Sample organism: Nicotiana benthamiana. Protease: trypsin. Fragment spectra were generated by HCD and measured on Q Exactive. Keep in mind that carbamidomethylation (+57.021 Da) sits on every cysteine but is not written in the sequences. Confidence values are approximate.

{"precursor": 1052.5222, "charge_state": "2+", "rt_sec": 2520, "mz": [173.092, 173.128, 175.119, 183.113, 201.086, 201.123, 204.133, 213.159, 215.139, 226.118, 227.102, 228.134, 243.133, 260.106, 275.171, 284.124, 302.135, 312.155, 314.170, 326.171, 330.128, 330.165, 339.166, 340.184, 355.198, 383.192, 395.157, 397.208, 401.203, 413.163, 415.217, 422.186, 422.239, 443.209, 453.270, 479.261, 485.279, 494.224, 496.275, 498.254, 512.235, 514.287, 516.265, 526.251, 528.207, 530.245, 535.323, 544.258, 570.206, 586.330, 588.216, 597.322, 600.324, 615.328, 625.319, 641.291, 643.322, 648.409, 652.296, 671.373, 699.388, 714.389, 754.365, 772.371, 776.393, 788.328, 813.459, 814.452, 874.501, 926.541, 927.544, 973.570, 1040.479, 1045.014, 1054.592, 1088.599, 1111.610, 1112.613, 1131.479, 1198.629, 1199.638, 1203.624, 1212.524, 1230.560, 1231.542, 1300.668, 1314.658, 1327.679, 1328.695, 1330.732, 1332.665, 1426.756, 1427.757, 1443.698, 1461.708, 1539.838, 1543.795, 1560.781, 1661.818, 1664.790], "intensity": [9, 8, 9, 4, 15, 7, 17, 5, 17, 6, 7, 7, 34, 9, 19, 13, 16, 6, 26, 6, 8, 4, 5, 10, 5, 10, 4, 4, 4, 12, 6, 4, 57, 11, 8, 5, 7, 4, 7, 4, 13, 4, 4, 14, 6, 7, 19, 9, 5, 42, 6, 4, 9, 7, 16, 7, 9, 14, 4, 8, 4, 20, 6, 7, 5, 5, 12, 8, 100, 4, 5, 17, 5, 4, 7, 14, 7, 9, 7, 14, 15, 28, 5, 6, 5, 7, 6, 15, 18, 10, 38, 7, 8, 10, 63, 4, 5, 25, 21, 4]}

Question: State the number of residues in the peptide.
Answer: Length: 19 residues.

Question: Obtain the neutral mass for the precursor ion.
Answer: 2103.030 Da, from (m/z − 1.00728) × 2.

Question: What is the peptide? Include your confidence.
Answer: LEAETVEEDDVPELIFAGK
P(correct): 99%

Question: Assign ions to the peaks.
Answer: 173.09 is EA-CO internal, 173.13 is TV-CO internal, 183.11 is TV-H2O internal, 201.09 is EA internal, 201.12 is TV internal, 204.13 is y2+, 215.14 is a2+, 227.10 is PE internal, 243.13 is b2+, 275.17 is y3+, 284.12 is AET-H2O internal, 302.14 is AET internal, 312.16 is DVP internal, 314.17 is b3+, 326.17 is VPE internal, 330.13 is EAE internal, 330.17 is ETV internal, 340.18 is PEL internal, 401.20 is AETV internal, 415.22 is a4+, 422.24 is y4+, 443.21 is b4+, 453.27 is PELI internal, 516.27 is a5+, 526.25 is b5-H2O+, 535.32 is y5+, 544.26 is b5+, 625.32 is b6-H2O+, 648.41 is y6+, 671.37 is PELIFA internal, 754.37 is b7-H2O+, 772.37 is b7+, 874.50 is y8+, 973.57 is y9+, 1088.60 is y10+, 1203.62 is y11+, 1212.52 is b11-H2O+, 1314.66 is y12-H2O+, 1332.67 is y12+, 1443.70 is y13-H2O+, 1461.71 is y13+, 1560.78 is y14+, 1661.82 is y15+, 1664.79 is b15-H2O+